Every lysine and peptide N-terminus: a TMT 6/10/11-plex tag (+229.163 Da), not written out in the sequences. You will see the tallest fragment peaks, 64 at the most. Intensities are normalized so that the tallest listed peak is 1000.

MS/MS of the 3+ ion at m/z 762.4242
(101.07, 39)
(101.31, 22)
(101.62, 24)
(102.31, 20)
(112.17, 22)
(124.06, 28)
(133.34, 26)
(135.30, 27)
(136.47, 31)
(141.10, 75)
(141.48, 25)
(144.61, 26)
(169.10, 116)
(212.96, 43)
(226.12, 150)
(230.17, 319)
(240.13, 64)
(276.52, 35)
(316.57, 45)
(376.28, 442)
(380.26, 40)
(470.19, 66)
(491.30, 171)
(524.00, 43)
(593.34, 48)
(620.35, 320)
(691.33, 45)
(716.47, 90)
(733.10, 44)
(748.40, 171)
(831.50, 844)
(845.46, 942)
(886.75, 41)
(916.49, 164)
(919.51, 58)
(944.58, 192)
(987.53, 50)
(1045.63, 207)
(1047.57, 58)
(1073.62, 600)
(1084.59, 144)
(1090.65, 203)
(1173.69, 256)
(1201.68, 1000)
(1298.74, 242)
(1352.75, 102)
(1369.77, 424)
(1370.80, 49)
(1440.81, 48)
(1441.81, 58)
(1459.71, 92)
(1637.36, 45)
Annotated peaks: 376.28 y1+ +K | 491.30 y2+ +D | 620.35 y3+ +E | 748.40 y4+ +Q | 845.46 y5+ +P | 916.49 y6+ +A | 987.53 y7+ +A | 1084.59 y8+ +P | 716.47 b2+ +KE | 831.50 b3+ +D | 944.58 b4+ +L | 1073.62 b5+ +E | 1201.68 b6+ +Q | 1298.74 b7+ +P | 1369.77 b8+ +A | 1440.81 b9+ +A | 1352.75 b8-NH3+ | 1045.63 a5+ | 1173.69 a6+ | 141.10 internal PA-CO | 169.10 internal PA | 226.12 internal QP | 240.13 internal PAA | 470.19 internal PQED | 101.07 Imm-Q | 230.17 whole tag | 1441.81 b9+ isotope
Top hit: KEDLEQPAAPQEDK
Reliability: almost certain
Alternative assignments: none found
Modifications: only the fixed ones | Cleavages seen: 12 of 13 | Neutral mass: 2284.251 Da | Residues the ladder does not order: K1-E2

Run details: The material is from Canis lupus familiaris. Conditions of this sample: strain: MDCK-II. Peptides were produced with trypsin as the protease. Instrument = Orbitrap Fusion Lumos.